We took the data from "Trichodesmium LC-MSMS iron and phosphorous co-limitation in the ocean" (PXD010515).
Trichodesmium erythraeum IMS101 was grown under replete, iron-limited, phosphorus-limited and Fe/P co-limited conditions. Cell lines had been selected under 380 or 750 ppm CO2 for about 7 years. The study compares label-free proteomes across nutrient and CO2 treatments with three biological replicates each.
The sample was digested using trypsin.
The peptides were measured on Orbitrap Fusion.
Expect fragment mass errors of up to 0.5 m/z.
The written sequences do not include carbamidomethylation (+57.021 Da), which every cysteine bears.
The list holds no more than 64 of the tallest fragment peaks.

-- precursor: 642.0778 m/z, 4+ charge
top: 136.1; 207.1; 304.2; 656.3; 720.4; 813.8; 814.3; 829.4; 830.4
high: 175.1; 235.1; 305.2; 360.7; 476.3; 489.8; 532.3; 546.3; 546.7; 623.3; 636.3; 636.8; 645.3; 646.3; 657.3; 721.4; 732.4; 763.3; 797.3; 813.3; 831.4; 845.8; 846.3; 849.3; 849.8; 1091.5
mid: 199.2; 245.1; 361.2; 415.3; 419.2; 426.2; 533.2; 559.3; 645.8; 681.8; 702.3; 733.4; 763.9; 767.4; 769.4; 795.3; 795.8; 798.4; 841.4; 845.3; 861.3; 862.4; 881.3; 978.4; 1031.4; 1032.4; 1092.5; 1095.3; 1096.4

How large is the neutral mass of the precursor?
The expression (m/z − 1.00728) × 4 evaluates to 2564.282 Da.

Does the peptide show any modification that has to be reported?
Affirmative: oxidation on M19.

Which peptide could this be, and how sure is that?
{"NAHSLGFNHLPTLISDQPM[Oxidation]TISR": "99%"}

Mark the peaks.
m/z 175.1: y1
m/z 245.1: y2-NH3
m/z 360.7: y6(2+)
m/z 476.3: y4
m/z 489.8: b9(2+)
m/z 546.3: b10(2+)
m/z 623.3: y5
m/z 645.3: b12(2+)
m/z 681.8: y18(3+)
m/z 702.3: y6-H2O or b13(2+)
m/z 720.4: y6
m/z 721.4: y6 M+1
m/z 841.4: b8
m/z 978.4: b9
m/z 1091.5: b10
m/z 1092.5: b10 M+1

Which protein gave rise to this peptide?
MobA-like NTP transferase domain-containing protein (Tery_3106, Q10ZT5), residues 248 to 270.